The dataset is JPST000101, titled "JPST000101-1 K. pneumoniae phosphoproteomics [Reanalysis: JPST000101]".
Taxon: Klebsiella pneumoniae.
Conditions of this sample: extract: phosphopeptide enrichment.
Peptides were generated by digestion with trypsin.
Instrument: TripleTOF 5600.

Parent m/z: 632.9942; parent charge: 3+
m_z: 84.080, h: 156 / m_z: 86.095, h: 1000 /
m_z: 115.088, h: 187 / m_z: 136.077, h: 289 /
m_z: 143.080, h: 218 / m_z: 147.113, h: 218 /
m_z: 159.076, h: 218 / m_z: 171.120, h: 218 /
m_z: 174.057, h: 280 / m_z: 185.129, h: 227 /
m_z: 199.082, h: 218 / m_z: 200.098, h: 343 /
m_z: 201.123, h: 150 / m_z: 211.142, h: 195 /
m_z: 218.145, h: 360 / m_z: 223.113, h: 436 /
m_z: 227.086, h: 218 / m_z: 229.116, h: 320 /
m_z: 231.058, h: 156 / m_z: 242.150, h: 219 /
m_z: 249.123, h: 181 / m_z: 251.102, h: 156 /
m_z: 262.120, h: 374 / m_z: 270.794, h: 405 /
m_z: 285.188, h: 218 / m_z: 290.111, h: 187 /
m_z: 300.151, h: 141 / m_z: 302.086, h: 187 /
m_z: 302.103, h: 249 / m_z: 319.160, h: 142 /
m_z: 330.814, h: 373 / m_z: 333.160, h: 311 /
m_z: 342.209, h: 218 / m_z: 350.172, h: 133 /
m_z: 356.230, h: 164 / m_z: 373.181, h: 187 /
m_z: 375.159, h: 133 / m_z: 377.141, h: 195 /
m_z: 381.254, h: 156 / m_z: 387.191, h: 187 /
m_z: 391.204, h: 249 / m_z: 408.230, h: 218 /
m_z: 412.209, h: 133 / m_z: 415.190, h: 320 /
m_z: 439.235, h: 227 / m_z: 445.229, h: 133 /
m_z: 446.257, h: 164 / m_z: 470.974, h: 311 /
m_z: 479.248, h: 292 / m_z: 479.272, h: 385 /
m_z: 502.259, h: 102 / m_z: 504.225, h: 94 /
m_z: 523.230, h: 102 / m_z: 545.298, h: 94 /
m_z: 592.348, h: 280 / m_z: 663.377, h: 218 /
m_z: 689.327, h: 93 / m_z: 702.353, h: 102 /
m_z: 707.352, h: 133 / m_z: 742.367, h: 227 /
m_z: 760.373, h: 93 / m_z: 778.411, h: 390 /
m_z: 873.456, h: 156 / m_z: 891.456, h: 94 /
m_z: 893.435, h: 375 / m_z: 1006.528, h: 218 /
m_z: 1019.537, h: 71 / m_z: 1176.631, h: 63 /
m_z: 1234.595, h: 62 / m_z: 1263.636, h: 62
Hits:
1) AAGLASYSGLIDDAIAW[+3.9949]AK, 0.90
Modified residues: oxidation to kynurenine on W17 | Formula: C85H133N21O28 | Theoretical neutral mass: 1895.9629 Da | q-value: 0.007
Interpreted peaks: [(84.08, "immonium K-NH3"), (86.10, "immonium L/I"), (115.09, "a2"), (136.08, "immonium Y"), (143.08, "b2"), (147.11, "y1"), (201.12, "y2-NH3"), (242.15, "AGL internal"), (391.20, "y3-NH3"), (408.23, "y3"), (592.35, "y5"), (663.38, "y6"), (760.37, "b9-H2O"), (778.41, "y7"), (873.46, "b10-H2O"), (891.46, "b10"), (893.44, "y8"), (1006.53, "y9"), (1176.63, "y11"), (1234.60, "b13"), (1263.64, "y12")]